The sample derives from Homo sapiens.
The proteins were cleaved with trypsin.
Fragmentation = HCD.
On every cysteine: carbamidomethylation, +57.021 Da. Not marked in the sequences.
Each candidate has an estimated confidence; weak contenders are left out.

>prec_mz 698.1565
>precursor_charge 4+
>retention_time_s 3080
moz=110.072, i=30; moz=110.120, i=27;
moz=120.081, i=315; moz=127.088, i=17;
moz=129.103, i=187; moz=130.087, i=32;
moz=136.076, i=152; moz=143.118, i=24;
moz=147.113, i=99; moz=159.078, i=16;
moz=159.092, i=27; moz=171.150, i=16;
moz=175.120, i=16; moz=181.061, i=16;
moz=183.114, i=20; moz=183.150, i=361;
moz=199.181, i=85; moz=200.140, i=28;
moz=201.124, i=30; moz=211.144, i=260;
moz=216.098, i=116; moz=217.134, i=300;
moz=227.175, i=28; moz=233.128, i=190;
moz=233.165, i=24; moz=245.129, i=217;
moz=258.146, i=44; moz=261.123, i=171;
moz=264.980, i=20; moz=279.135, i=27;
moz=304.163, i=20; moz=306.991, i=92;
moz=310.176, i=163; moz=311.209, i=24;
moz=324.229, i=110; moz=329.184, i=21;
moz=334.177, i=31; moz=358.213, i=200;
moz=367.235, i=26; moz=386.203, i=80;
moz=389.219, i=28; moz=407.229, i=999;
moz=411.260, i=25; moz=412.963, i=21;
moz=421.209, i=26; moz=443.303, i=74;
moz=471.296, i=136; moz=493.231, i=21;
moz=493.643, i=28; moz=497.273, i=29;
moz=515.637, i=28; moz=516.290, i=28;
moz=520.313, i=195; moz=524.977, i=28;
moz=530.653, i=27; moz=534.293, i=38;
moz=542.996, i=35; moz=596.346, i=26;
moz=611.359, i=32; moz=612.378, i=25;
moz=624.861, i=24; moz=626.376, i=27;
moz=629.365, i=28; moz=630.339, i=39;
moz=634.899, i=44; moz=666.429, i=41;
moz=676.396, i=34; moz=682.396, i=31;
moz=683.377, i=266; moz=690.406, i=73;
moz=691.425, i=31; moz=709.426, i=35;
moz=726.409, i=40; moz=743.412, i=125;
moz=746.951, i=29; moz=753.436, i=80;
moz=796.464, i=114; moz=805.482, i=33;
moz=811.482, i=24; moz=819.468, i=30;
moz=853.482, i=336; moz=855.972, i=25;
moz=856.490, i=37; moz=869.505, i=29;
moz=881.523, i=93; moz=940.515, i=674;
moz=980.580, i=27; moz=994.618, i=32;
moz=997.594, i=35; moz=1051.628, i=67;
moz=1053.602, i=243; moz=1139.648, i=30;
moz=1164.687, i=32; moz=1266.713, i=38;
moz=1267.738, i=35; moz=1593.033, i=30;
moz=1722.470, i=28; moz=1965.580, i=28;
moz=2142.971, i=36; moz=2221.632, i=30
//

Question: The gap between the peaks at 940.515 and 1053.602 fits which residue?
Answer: Between the peaks lies a gap of 113.087, matching leucine or isoleucine (L/I), for which the residue mass is 113.084.

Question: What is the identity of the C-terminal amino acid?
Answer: K, that is, lysine.

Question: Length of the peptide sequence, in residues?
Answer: Number of residues: 26.

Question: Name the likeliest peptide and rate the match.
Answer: FPILSANIKAKGPLASQISGLYLPYK (prob. 0.99)

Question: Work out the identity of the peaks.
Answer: 120.081 -> immonium F; 129.103 -> y_1-H2O; 130.087 -> y_1-NH3; 136.076 -> immonium Y; 147.113 -> y_1; 159.078 -> internal SA; 183.114 -> internal LS-H2O; 183.150 -> internal PI-CO; 199.181 -> internal IL-CO; 200.140 -> internal KA; 201.124 -> internal LS; 211.144 -> internal PI; 216.098 -> internal SQ; 217.134 -> a_2; 227.175 -> internal IL; 233.128 -> internal PY-CO; 245.129 -> b_2; 258.146 -> internal ISG; 261.123 -> internal PY; 310.176 -> y_2; 324.229 -> internal PIL; 329.184 -> internal SQI; 334.177 -> internal GLY; 358.213 -> b_3; 386.203 -> internal LSAN; 389.219 -> y_3-H2O; 407.229 -> y_3; 411.260 -> internal PILS; 421.209 -> internal SGLY; 443.303 -> a_4; 471.296 -> b_4; 497.273 -> internal PLASQ; 520.313 -> y_4; 611.359 -> b_6-H2O; 629.365 -> b_6; 683.377 -> y_5; 743.412 -> b_7; 796.464 -> y_6; 853.482 -> y_7; 856.490 -> b_8; 881.523 -> y_25+++; 940.515 -> y_8; 1053.602 -> y_9

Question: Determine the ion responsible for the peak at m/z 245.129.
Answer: At m/z 245.129: b_2, corresponding to the first 2 residues (FP), charge 1+.

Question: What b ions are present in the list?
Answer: b2, b3, b4, b6, b7 and b8.

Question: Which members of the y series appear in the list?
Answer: y1, y2, y3, y4, y5, y6, y7, y8, y9 and y25.

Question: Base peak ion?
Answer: The peak at m/z 407.229 belongs to y_3, i.e. the last 3 residues (PYK), charge 1+.